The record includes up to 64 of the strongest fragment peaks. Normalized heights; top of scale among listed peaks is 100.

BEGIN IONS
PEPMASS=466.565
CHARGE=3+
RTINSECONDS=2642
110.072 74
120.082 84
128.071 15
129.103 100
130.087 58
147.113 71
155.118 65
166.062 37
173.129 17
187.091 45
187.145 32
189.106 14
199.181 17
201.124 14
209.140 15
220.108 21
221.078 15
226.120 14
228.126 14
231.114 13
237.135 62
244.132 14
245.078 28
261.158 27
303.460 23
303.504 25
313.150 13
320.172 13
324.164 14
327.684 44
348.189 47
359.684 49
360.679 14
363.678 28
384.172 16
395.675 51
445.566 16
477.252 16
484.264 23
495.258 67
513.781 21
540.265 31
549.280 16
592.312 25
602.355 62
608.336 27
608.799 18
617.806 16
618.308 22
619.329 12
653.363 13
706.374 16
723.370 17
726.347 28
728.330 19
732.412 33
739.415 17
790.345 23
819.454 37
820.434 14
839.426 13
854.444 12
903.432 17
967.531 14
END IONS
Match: VHM[Oxidation]VGIDIFSNK with a sodium ion in place of a proton (+21.982 Da) (unlocalised) [high, 90%]
Protein: Eukaryotic translation initiation factor 5A (eEF5, Q9GU68)
Protein positions: 57-68
Organism: Drosophila melanogaster
Identified fragments:
147.11	y1+ +K
261.16	y2+ +N
348.19	y3+ +S
495.26	y4+ +F
608.34	y5+ +I
237.14	b2+ +VH
384.17	b3+ +M[Oxidation]
540.27	b5+ +VG
790.35	b7+ +ID[Cation:Na]
395.68	b7++
903.43	b8+ +I
129.10	y1-H2O+
130.09	y1-NH3+
244.13	y2-NH3+
477.25	y4-H2O+
728.33	y6-NH3+
320.17	b3-CH4SO+
209.14	a2+
110.07	immonium H
120.08	immonium F

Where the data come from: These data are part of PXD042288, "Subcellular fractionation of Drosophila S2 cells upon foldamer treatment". Biological source: Drosophila melanogaster. The study examines how synthetic foldamers that mimic double-stranded DNA affect the chromatin-bound proteome, with a focus on interference with the origin recognition complex. Drosophila cells were grown with 10 µM foldamer or without foldamer for 48 h, then separated into subcellular fractions for proteomic comparison. Recorded for this sample: material: cultured cells; medium: Schneider's Drosophila medium; time: 48 h. The digest was prepared with trypsin. These are HCD spectra acquired on Q Exactive HF.